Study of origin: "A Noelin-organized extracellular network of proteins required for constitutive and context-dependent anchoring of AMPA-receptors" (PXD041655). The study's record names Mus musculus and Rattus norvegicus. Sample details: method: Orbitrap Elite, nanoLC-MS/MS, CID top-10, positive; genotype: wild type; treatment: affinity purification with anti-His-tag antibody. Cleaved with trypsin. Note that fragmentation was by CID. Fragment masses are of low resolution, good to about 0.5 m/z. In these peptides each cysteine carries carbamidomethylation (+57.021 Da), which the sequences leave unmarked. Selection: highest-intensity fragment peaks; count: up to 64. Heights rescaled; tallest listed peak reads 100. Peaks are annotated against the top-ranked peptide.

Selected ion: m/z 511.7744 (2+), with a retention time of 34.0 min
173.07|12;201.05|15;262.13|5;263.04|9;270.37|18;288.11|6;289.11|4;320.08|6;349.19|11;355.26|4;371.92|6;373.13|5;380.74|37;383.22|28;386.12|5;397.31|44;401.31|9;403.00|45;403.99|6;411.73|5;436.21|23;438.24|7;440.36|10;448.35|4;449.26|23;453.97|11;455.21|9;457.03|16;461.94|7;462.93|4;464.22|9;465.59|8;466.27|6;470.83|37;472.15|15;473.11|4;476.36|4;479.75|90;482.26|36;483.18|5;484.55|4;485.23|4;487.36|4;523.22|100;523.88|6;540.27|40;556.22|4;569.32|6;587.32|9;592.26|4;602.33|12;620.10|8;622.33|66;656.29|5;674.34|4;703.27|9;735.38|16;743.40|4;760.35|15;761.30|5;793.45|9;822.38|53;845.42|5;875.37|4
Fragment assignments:
523.22 → y5
622.33 → y6
822.38 → y8
482.26 → b5-H2O
383.22 → b4-H2O
436.21 → y4
735.38 → y7
201.05 → b2
173.07 → a2
349.19 → y3
587.32 → b6
401.31 → b4
569.32 → b6-H2O
288.11 → b3
656.29 → b7-H2O
411.73 → y8^2
262.13 → y2
483.18 → b5-H2O isotope
743.40 → b8-H2O
674.34 → b7
Best match: SLSLVSSSSR
Match confidence: 99%
Modified residues: none | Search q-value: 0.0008 | Protein match: Vacuolar protein sorting 13D (Vps13d, B1ART2) | Residues: 2682-2691